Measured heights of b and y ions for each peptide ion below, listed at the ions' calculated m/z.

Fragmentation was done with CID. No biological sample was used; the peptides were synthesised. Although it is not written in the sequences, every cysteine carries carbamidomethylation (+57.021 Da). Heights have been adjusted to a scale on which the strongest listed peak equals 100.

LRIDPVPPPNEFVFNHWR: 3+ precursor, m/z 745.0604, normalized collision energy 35
361.198, 4 [y2]; 380.188, 1 [y5++]; 396.242, 1 [b7++]
498.257, 28 [y3]; 503.256, 3 [y7++]; 595.356, 2 [b5]
612.300, 5 [y4]; 614.838, 3 [b11++]; 673.325, 6 [y10++]
688.372, 9 [b12++]; 694.425, 61 [b6]; 721.852, 14 [y11++]
737.906, 2 [b13++]; 759.369, 12 [y5]; 770.378, 100 [y12++]
791.477, 3 [b7]; 811.440, 2 [b14++]; 858.437, 7 [y6]
868.462, 17 [b15++]; 888.530, 1 [b8]; 936.991, 6 [b16++]
1005.505, 6 [y7]; 1030.031, 5 [b17++]; 1099.626, 2 [b10]
1134.548, 2 [y8]; 1228.668, 3 [b11]; 1248.591, 1 [y9]
1345.644, 4 [y10]; 1442.696, 3 [y11]

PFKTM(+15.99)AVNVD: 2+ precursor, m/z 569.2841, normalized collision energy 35
233.113, 6 [y2]; 245.128, 5 [b2]; 311.157, 1 [b5++]
347.156, 8 [y3]; 373.223, 7 [b3]; 396.210, 5 [b7++]
446.225, 6 [y4]; 447.223, 2 [y8++]; 453.231, 35 [b8++]
474.271, 5 [b4]; 502.765, 100 [b9++]; 517.262, 6 [y5]
520.758, 5 [y9++]; 621.307, 11 [b5]; 664.297, 3 [y6]
692.344, 13 [b6]; 765.345, 5 [y7]; 791.412, 49 [b7]
893.440, 15 [y8]; 905.455, 19 [b8]; 1040.508, 5 [y9]

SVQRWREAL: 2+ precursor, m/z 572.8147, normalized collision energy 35
187.108, 6 [b2]; 203.139, 3 [y2]; 315.166, 3 [b3]
332.182, 1 [y3]; 407.228, 37 [b6++]; 415.735, 11 [y6++]
471.749, 100 [b7++]; 479.764, 4 [y7++]; 488.283, 12 [y4]
507.267, 19 [b8++]; 529.299, 3 [y8++]; 657.347, 7 [b5]
674.362, 41 [y5]; 813.448, 18 [b6]; 830.463, 1 [y6]
942.490, 10 [b7]

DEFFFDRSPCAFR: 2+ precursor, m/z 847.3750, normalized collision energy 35
245.077, 1 [b2]; 322.187, 1 [y2]; 392.145, 4 [b3]
393.224, 2 [y3]; 447.224, 53 [y7++]; 504.738, 1 [y8++]
539.214, 2 [b4]; 578.272, 1 [y9++]; 650.308, 12 [y5]
651.266, 6 [b10++]; 686.282, 1 [b5]; 725.340, 58 [y11++]
737.340, 15 [y6]; 789.862, 100 [y12++]; 801.309, 5 [b6]
893.441, 3 [y7]; 957.410, 5 [b7]; 1044.442, 3 [b8]
1301.526, 2 [b10]; 1302.605, 1 [y10]; 1372.563, 2 [b11]
1519.631, 4 [b12]

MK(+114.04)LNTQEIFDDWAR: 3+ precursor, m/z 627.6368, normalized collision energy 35
246.156, 4 [y2]; 351.684, 3 [b5++]; 374.186, 5 [b2]
405.182, 14 [y6++]; 415.713, 8 [b6++]; 432.235, 8 [y3]
461.725, 17 [y7++]; 480.234, 35 [b7++]; 487.270, 5 [b3]
526.246, 7 [y8++]; 536.776, 54 [b8++]; 547.262, 20 [y4]
590.275, 4 [y9++]; 601.313, 38 [b4]; 610.311, 44 [b9++]
662.289, 43 [y5]; 667.824, 16 [b10++]; 697.820, 2 [y11++]
702.360, 5 [b5]; 725.338, 10 [b11++]; 754.362, 6 [y12++]
809.358, 100 [y6]; 818.377, 6 [b12++]; 830.419, 9 [b6]
853.896, 5 [b13++]; 875.431, 5 [y13++]; 922.442, 18 [y7]
959.461, 21 [b7]; 1051.484, 11 [y8]; 1072.546, 5 [b8]
1334.641, 3 [b10]

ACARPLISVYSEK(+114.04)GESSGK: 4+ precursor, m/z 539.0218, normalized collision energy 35
204.134, 2 [y2]; 232.075, 4 [b2]; 291.166, 1 [y3]
335.179, 2 [b6++]; 378.198, 10 [y4]; 391.721, 13 [b7++]
395.851, 2 [y10+++]; 403.704, 7 [y7++]; 428.874, 2 [y11+++]
435.237, 5 [b8++]; 457.884, 4 [y12+++]; 459.213, 8 [b4]
468.225, 4 [y8++]; 484.771, 6 [b9++]; 495.579, 4 [y13+++]
507.241, 4 [y5]; 511.741, 9 [y9++]; 530.608, 7 [b13+++]
549.615, 1 [b14+++]; 564.262, 16 [y6]; 565.625, 5 [y15+++]
566.303, 4 [b10++]; 592.630, 1 [b15+++]; 593.273, 36 [y10++]
609.819, 2 [b11++]; 617.658, 5 [y16+++]; 641.337, 100 [y17+++]
642.807, 10 [y11++]; 650.651, 2 [b17+++]; 669.350, 11 [b6]
674.340, 2 [b12++]; 686.323, 33 [y12++]; 694.681, 20 [y18+++]
742.865, 5 [y13++]; 782.434, 6 [b7]; 806.400, 2 [y7]
869.466, 2 [b8]; 968.535, 2 [b9]; 1022.475, 2 [y9]

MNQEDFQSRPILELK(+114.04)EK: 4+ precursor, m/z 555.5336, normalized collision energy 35
211.131, 2 [y4+++]; 246.091, 9 [b2]; 259.650, 6 [y3++]
276.155, 26 [y2]; 316.192, 26 [y4++]; 329.534, 1 [y7+++]
374.149, 7 [b3]; 380.714, 6 [y5++]; 413.919, 2 [y9+++]
437.256, 7 [y6++]; 442.930, 5 [y10+++]; 485.616, 13 [y11+++]
493.798, 5 [y7++]; 503.192, 12 [b4]; 518.293, 100 [y3]
534.638, 53 [y12+++]; 542.324, 24 [y8++]; 568.743, 10 [b9++]
572.981, 5 [y13+++]; 615.995, 16 [y14+++]; 617.269, 5 [b10++]
618.219, 44 [b5]; 620.375, 10 [y9++]; 631.377, 66 [y4]
648.660, 27 [b15+++]; 658.681, 59 [y15+++]; 663.891, 55 [y10++]
673.812, 75 [b11++]; 691.674, 10 [b16+++]; 696.695, 46 [y16+++]
727.920, 32 [y11++]; 730.354, 44 [b12++]; 760.420, 43 [y5]
765.287, 10 [b6]; 794.875, 66 [b13++]; 801.454, 6 [y12++]
851.417, 15 [b14++]; 858.968, 4 [y13++]; 873.504, 4 [y6]
893.346, 2 [b7]; 923.489, 8 [y14++]; 972.486, 2 [b15++]
1083.641, 1 [y8]; 1136.479, 3 [b9]